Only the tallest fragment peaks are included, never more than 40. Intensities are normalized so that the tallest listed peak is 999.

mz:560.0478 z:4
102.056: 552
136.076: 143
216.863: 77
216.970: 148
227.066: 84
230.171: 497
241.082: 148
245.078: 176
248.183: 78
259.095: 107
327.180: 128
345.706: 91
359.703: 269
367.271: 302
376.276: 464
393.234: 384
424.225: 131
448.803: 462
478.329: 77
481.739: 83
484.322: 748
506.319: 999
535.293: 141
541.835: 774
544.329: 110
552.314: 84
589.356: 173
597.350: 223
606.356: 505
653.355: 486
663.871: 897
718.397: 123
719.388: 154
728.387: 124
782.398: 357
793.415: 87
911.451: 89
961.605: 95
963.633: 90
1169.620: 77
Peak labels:
ion	m/z
y1 +K[+229.1629]	376.276
y2++ +K[+229.1629]	367.271
y3++ +Y	448.803
y4++ +A	484.322
y5++ +D	541.835
y6++ +E	606.356
y7++ +D	663.871
y8++ +E	728.387
b1 +[+229.1629]-Y	393.234
b2 +L	506.319
b3 +M[+15.9949]	653.355
b4 +E	782.398
y6-H2O++	597.350
y8-H2O++	719.388
b3-CH4SO	589.356
b4-CH4SO	718.397
a2	478.329
internal ED-H2O	227.066
internal EE-H2O	241.082
internal ED	245.078
internal EE	259.095
Imm-E	102.056
Imm-Y	136.076
tag ion	230.171
Interpretation: [+229.1629]-YLM[+15.9949]EEDEDAYK[+229.1629]K[+229.1629]
Chance of being right: 99%
Modified residues: a TMT 6/10/11-plex tag on the N-terminus, oxidation on M3, a TMT 6/10/11-plex tag on K11 and a TMT 6/10/11-plex tag on K12; Formula: C91[13C]12H160N17[15N]3O32S; Precursor error: +3.5 ppm; Explained intensity: 83%; Observed mass: 2236.162 Da; Order taken from the database: none

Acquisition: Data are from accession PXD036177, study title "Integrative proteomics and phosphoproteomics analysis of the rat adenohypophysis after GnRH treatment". This sample is of Rattus norvegicus origin. Conditions of this sample: material: adenohypophysis; multiplexed conditions: negative control and GnRH (gonadorelin) treated. The sample was digested using trypsin. The instrument in this experiment was Q Exactive HF; ions were fragmented by HCD.